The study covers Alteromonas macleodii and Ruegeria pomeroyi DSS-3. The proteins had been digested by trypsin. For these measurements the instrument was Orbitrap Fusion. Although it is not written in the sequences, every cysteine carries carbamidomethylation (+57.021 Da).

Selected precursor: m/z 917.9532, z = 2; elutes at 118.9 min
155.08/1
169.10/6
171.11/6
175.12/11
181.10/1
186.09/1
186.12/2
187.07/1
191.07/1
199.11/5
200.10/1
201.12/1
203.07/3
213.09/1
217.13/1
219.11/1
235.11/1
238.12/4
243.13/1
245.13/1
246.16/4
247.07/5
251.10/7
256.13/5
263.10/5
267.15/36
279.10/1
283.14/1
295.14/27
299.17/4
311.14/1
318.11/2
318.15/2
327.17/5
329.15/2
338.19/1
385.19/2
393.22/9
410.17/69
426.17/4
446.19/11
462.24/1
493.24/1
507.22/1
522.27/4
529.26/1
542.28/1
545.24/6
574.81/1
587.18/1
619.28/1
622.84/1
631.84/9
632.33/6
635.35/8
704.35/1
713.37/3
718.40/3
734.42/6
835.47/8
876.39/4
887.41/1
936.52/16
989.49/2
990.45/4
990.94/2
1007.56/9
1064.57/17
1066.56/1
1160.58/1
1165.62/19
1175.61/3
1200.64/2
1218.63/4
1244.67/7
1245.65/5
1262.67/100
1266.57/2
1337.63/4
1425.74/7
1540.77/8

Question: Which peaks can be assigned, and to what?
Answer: 175.12 y1 +R | 246.16 y2 +A | 393.22 y3 +F | 522.27 y4 +E | 635.35 y5 +I | 734.42 y6 +V | 835.47 y7 +T | 936.52 y8 +T | 1007.56 y9 +A | 1064.57 y10 +G | 1165.62 y11 +T | 1262.67 y12 +P | 631.84 y12^2+ | 1425.74 y13 +Y | 713.37 y13^2+ | 1540.77 y14 +D | 295.14 b2 +FF | 410.17 b3 +D | 1244.67 y12-H2O | 1245.65 y12-NH3 | 622.84 y12-H2O^2+ | 267.15 a2 | 171.11 int(PT-CO) | 181.10 int(PT-H2O) | 199.11 int(PT) | 201.12 int(TV) | 219.11 int(FA) | 235.11 int(FD-CO) | 238.12 int(PTG-H2O) | 243.13 int(IE) | 251.10 int(DY-CO) | 256.13 int(PTG) | 263.10 int(FD) | 279.10 int(DY) | 327.17 int(PTGA) | 426.17 int(FDY) | 529.26 int(PTGATT)

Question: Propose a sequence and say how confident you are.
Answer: FFDYPTGATTVIEFAR
Assignment confidence: 0.99
Next best: none found

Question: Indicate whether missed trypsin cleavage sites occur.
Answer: No site was missed.